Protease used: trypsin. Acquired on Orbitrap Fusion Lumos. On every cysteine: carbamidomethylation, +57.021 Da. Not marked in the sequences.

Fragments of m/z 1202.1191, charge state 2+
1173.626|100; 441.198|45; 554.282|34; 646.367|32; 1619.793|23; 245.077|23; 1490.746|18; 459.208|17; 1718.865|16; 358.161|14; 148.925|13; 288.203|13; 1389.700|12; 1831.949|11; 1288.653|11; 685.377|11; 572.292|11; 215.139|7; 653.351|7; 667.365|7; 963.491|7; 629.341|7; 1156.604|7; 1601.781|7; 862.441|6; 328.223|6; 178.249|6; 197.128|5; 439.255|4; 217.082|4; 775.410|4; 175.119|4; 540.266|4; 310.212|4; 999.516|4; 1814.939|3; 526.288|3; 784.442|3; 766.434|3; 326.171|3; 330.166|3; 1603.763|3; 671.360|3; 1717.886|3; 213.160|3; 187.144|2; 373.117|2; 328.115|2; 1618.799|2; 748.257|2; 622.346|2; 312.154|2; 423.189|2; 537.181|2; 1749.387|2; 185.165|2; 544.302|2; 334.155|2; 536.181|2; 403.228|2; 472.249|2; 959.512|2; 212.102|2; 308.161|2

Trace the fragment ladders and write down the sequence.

Converting the precursor at m/z 1202.1191 (2+) to neutral mass gives 2402.224 Da.

y series, C-terminal residue first, counted from water plus a proton (19.018):
y1 175.119: +156.101 = R
y2 288.203: +113.084 = L/I
y 646.367: +358.164 = a gap, left open
y 775.410: +129.043 = E
y 862.441: +87.031 = S
y 963.491: +101.050 = T
y 1173.626: +210.135 = possibly L/I + P
y 1288.653: +115.027 = D
y 1389.700: +101.047 = T
y 1490.746: +101.046 = T
y 1619.793: +129.047 = maybe E
y 1718.865: +99.072 = V
y 1831.949: +113.084 = L/I
Final y -> MH+: 571.28 = a gap, left open

Starting from a proton (1.007), the b series reads from the N-terminus:
b2 245.077: +244.070 = possibly D + E, or M(+15.99) + P
b3 358.161: +113.084 = L/I
b4 459.208: +101.047 = T
b5 572.292: +113.084 = L/I
b6 685.377: +113.085 = L/I
b7 784.442: +99.065 = V

These singly charged ions give only part of the sequence: {244.070}LTLLV{129.047}TTD{210.135}TSE{358.164}LR. Read L as L or I.

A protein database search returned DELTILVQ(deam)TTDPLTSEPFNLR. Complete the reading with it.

The gap of 244.070 is DE, calculated 244.070.
The gap of 129.047 is Q(deam), calculated 129.043.
The gap of 210.135 is PL, calculated 210.137.
The gap of 358.164 is PFN, calculated 358.164.
Whole peptide: calculated 2402.222 Da, measured 2402.224.

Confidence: firm, 99%
Fragment ions:
| m/z | ion |
|---|---|
| 1173.63 | y10 |
| 441.20 | b4-H2O |
| 554.28 | b5-H2O |
| 646.37 | y5 |
| 1619.79 | y14 |
| 245.08 | b2 |
| 1490.75 | y13 |
| 459.21 | b4 |
| 1718.87 | y15 |
| 358.16 | b3 |
| 288.20 | y2 |
| 1389.70 | y12 |
| 1831.95 | y16 |
| 1288.65 | y11 |
| 685.38 | b6 |
| 572.29 | b5 |
| 215.14 | LT internal |
| 667.37 | b6-H2O |
| 963.49 | y8 |
| 629.34 | y5-NH3 |
| 1156.60 | y10-NH3 |
| 1601.78 | y14-H2O |
| 862.44 | y7 |
| 328.22 | LTI internal |
| 197.13 | LT-H2O internal |
| 217.08 | a2 |
| 775.41 | y6 |
| 175.12 | y1 |
| 310.21 | LTI-H2O internal |
| 784.44 | b7 |
| 766.43 | b7-H2O |
| 326.17 | DPL internal |
| 330.17 | a3 |
| 213.16 | LV internal |
| 187.14 | LT-CO internal |
| 185.17 | LV-CO internal |
| 544.30 | a5 |